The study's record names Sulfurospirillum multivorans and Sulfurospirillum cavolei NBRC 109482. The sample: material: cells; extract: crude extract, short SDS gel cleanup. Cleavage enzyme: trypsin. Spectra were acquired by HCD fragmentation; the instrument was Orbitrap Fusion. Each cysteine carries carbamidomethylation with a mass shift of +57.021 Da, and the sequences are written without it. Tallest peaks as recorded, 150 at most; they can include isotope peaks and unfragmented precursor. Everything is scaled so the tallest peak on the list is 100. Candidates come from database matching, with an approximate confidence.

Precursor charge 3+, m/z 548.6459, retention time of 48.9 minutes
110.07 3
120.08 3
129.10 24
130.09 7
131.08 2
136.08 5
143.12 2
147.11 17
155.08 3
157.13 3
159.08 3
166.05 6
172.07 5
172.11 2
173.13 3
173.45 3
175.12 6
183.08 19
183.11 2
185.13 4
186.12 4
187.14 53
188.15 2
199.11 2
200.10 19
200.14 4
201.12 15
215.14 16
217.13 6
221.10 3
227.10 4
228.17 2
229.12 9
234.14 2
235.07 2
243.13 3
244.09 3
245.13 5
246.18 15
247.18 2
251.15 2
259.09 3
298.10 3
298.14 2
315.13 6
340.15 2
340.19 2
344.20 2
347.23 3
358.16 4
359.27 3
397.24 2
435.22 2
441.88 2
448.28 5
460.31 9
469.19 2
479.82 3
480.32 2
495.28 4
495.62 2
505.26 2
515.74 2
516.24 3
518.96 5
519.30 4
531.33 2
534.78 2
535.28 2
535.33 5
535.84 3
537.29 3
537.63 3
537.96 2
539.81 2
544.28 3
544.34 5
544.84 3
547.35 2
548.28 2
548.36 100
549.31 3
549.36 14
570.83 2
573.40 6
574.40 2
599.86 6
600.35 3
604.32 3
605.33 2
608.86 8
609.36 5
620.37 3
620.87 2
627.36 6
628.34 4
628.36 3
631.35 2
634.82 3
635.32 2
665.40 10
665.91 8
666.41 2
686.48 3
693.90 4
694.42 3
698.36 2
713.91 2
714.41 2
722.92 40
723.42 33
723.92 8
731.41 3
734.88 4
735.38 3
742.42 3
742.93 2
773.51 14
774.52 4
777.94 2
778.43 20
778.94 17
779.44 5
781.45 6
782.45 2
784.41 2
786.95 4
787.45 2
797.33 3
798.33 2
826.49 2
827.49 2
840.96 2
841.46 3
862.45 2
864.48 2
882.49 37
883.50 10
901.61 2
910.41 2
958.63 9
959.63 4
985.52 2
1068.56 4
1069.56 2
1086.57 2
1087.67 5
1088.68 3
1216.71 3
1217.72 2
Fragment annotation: 147.11 -> y1 +K, 246.18 -> y2 +V, 359.27 -> y3 +I, 460.31 -> y4 +T, 573.40 -> y5 +I, 686.48 -> y6 +L, 773.51 -> y7 +S, 901.61 -> y8 +K, 958.63 -> y9 +G, 479.82 -> y9^2+, 1087.67 -> y10 +E, 544.34 -> y10^2+, 1216.71 -> y11 +E, 608.86 -> y11^2+, 665.40 -> y12^2+ +L, 722.92 -> y13^2+ +D, 786.95 -> y14^2+ +Q, 200.10 -> b2 +AQ, 315.13 -> b3 +D, 129.10 -> y1-18, 130.09 -> y1-17, 228.17 -> y2-18, 535.33 -> y10-18^2+, 599.86 -> y11-18^2+, 713.91 -> y13-18^2+, 777.94 -> y14-18^2+, 778.43 -> y14-17^2+, 183.08 -> b2-17, 298.10 -> b3-17, 634.82 -> b12-17^2+, 172.11 -> a2, 173.13 -> SL-28 internal, 183.11 -> SL-18 internal, 186.12 -> GK internal, 187.14 -> IT-28 internal, 201.12 -> SL internal, 215.14 -> IT internal, 229.12 -> DL internal, 243.13 -> LE internal, 244.09 -> QD internal, 259.09 -> EE internal, 340.15 -> DLE-18 internal, 358.16 -> DLE internal, 188.15 -> IT-28 internal 13C, 247.18 -> y2 13C, 480.32 -> y9^2+ 13C, 535.84 -> y10-18^2+ 13C, 544.84 -> y10^2+ 13C, 574.40 -> y5 13C, 600.35 -> y11-18^2+ 13C, 609.36 -> y11^2+ 13C, 635.32 -> b12-17^2+ 13C, 665.91 -> y12^2+ 13C, 666.41 -> y12^2+ 13C2, 714.41 -> y13-18^2+ 13C, 723.42 -> y13^2+ 13C, 723.92 -> y13^2+ 13C2, 774.52 -> y7 13C, 778.94 -> y14-17^2+ 13C, 779.44 -> y14-17^2+ 13C2, 787.45 -> y14^2+ 13C, 959.63 -> y9 13C, 1088.68 -> y10 13C, 1217.72 -> y11 13C
Best candidate: AQDLEEGKSLITIVK
Match confidence: 0.99
Mods: none | Chemical formula: C72H126N18O25 | Theoretical neutral mass: 1642.9142 Da | Backbone bonds with an ion: 14 of 14 | Organism: Sulfurospirillum multivorans | Measured neutral mass: 1642.916 Da | Order not fixed by the main ion series: none